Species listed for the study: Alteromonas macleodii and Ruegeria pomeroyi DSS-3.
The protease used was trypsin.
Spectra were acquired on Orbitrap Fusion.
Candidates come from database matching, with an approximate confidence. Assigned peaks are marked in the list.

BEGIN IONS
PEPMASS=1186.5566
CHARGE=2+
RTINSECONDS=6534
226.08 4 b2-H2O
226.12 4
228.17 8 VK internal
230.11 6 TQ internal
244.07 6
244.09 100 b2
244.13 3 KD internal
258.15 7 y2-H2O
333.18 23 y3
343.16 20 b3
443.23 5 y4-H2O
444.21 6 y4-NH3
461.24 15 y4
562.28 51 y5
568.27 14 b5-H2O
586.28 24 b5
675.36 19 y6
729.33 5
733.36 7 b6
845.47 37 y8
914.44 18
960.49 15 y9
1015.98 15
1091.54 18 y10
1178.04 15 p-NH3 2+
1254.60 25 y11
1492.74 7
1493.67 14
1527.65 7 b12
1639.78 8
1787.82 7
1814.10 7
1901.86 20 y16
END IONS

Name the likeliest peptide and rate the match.
DQVKDFEQQYMDGLITQGEK, probability 0.99

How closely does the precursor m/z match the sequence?
m/z (calc) = 1186.5574; error = -0.7 ppm.

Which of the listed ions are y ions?
y3, y4, y5, y6, y8, y9, y10, y11 and y16.

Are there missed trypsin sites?
Count: 1. Location: after K4.

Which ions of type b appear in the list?
b2, b3, b5, b6 and b12.